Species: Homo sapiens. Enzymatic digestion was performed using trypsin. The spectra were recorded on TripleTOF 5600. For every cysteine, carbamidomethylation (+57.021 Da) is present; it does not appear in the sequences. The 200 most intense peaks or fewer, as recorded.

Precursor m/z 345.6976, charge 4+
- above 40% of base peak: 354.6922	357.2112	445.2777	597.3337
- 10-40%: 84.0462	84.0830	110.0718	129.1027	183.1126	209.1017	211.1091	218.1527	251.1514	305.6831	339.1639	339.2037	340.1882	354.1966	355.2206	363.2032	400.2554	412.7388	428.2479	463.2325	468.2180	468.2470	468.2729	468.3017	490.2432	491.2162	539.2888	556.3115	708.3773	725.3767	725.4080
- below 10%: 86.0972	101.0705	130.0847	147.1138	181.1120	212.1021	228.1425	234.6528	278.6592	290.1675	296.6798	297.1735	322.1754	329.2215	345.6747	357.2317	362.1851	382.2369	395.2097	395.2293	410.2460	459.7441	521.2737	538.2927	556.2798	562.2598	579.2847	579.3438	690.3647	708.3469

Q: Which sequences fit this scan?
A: {"KLDAQVQELHAK": "99%"}

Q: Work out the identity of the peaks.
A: 147.1138 = y1, 218.1527 = y2, 468.3017 = y4, 234.6528 = y4++, 597.3337 = y5, 725.4080 = y6, 363.2032 = y6++, 412.7388 = y7++, 357.2112 = b3, 428.2479 = b4, 556.3115 = b5, 278.6592 = b5++, 129.1027 = y1-H2O, 130.0847 = y1-NH3, 290.1675 = y5-H2O++, 708.3773 = y6-NH3, 354.1966 = y6-H2O++, 354.6922 = y6-NH3++, 468.2470 = y8-NH3++, 339.2037 = b3-H2O, 340.1882 = b3-NH3, 410.2460 = b4-H2O, 538.2927 = b5-H2O, 539.2888 = b5-NH3, 329.2215 = a3, 400.2554 = a4, 251.1514 = int LH, 84.0462 = imm E-H2O, 86.0972 = imm L/I, 101.0705 = imm Q, 110.0718 = imm H

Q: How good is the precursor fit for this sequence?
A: Error in ppm: +3.2 (calculated m/z 345.6965).

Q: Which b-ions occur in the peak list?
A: b3, b4 and b5.

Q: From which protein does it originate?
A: Myosin-10 (MYH10, P35580), residues 1256 to 1267.